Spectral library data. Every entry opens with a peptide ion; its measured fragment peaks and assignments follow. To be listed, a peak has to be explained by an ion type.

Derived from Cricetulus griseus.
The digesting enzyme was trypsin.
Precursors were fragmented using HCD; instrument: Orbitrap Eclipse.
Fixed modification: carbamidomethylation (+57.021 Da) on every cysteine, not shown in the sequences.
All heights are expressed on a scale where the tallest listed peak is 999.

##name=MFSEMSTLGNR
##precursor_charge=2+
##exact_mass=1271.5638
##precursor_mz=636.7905
[120.081] 118 imm(F) | [175.119] 79 y1 | [189.087] 32 internal ST | [215.139] 48 internal TL | [217.082] 73 internal SE | [235.108] 35 internal FS | [251.122] 758 a2 | [279.117] 228 b2 | [289.163] 27 y2 | [346.141] 30 internal FSE-H2O |
[346.184] 152 y3 | [348.139] 41 b3-H2O | [364.151] 28 internal FSE | [366.149] 90 b3 | [459.268] 103 y4 | [477.181] 55 b4-H2O | [495.192] 51 b4 | [560.317] 141 y5 | [627.783] 33 parent-H2O²⁺ | [647.349] 454 y6 |
[778.389] 390 y7 | [907.432] 205 y8 | [976.453] 68 y9-H2O | [994.465] 999 y9 | [1141.532] 151 y10
Confidence: secure

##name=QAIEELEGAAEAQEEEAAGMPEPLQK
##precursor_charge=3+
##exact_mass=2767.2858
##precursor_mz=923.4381
[200.103] 132 b2 | [259.093] 184 internal EE | [275.172] 137 y2 | [300.156] 150 internal LEG | [339.203] 160 internal PLQ | [485.309] 717 y4 | [571.274] 194 b5 | [684.357] 157 b6 | [711.405] 999 y6 | [813.401] 202 b7 |
[842.445] 164 y7 | [899.467] 640 y8 | [941.457] 259 b9 | [970.504] 326 y9 | [1012.499] 187 b10 | [1041.542] 148 y10 | [1141.546] 137 b11 | [1170.589] 132 y11
Confidence: secure

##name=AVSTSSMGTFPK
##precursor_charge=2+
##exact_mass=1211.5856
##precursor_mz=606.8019
[120.081] 127 imm(F) | [129.102] 397 y1-H2O | [143.118] 886 a2 | [147.113] 274 y1 | [171.113] 457 b2 | [244.166] 284 y2 | [549.305] 144 y5 | [767.377] 260 y7 | [854.410] 463 y8 | [955.458] 198 y9 |
[1042.490] 999 y10
Confidence: secure